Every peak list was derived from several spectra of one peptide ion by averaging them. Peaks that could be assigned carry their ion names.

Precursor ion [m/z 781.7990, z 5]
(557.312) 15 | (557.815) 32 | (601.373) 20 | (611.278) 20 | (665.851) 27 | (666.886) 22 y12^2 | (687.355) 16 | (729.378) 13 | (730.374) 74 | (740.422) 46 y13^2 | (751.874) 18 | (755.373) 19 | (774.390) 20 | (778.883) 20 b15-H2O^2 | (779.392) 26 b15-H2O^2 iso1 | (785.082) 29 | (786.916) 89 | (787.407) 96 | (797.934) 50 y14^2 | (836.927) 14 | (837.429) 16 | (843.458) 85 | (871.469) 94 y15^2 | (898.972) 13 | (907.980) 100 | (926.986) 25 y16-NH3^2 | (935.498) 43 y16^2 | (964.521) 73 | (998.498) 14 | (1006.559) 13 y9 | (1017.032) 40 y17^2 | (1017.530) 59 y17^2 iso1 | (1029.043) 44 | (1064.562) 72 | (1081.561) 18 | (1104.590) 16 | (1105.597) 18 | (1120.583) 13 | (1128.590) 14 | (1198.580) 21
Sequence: VGSLGWAN[Deamidated]KAQNFEAVAQYQFDFGLRPSLAYLQSK
Estimated probability: 0.20
Next best: VGSLGWANKAQN[Deamidated]FEAVAQYQFDFGLRPSLAYLQSK, 0.20; VGSLGWANKAQNFEAVAQ[Deamidated]YQFDFGLRPSLAYLQSK, 0.15; anything else, 0.45
The peaks do not settle the modification site.

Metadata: This sample is of Escherichia coli origin. Fragmentation method: HCD.